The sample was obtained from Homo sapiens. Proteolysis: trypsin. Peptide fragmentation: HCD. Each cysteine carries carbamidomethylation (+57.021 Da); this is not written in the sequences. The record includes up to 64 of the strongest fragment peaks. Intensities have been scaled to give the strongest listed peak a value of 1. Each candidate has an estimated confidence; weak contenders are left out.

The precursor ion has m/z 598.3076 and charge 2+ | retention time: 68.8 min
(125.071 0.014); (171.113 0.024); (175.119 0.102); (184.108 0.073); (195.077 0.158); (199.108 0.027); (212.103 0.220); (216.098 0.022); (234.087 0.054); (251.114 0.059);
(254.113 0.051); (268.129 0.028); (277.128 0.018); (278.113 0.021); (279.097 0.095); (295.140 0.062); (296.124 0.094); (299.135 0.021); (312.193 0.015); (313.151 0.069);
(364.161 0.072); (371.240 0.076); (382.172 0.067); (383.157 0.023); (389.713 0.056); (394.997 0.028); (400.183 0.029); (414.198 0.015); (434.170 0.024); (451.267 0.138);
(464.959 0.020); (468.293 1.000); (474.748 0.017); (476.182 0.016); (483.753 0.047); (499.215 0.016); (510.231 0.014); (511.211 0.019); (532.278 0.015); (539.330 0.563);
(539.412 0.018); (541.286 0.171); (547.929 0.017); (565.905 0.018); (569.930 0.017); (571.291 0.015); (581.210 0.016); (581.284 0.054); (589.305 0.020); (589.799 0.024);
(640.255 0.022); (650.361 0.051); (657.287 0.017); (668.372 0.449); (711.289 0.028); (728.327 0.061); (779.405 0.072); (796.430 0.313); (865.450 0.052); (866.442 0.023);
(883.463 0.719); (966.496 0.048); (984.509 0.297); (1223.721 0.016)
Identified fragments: 171.113 [internal PT-CO] | 175.119 [y1] | 184.108 [a2] | 195.077 [b2-NH3] | 199.108 [internal PT] | 212.103 [b2] | 216.098 [internal SQ] | 295.140 [b3-H2O] | 296.124 [b3-NH3] | 313.151 [b3] | 371.240 [y3] | 382.172 [b4-H2O] | 383.157 [b4-NH3] | 389.713 [y7-H2O++] | 400.183 [b4] | 414.198 [internal PTSQ] | 451.267 [y4-NH3] | 468.293 [y4] | 483.753 [y9-H2O++] | 510.231 [b5-H2O] | 511.211 [b5-NH3] | 532.278 [y10-H2O++] | 539.330 [y5] | 541.286 [y10++] | 589.305 [precursor-H2O++] | 589.799 [precursor-NH3++] | 640.255 [b6-NH3] | 650.361 [y6-H2O] | 657.287 [b6] | 668.372 [y6] | 711.289 [b7-NH3] | 728.327 [b7] | 779.405 [y7-NH3] | 796.430 [y7] | 865.450 [y8-H2O] | 866.442 [y8-NH3] | 883.463 [y8] | 966.496 [y9-H2O] | 984.509 [y9]
Candidate peptides:
#1 NPTSQEAPPVR (confident, 99%)
Modified residues: none | Precursor mass error: +1.1 ppm | Share of listed intensity explained: 88% | From protein: Leucine-rich repeat-containing protein 27 (LRRC27, Q9C0I9) | Location: 180-190 | Protein's organism: Homo sapiens | Observed mass: 1194.601 Da | Residues the ladder does not order: P9-V10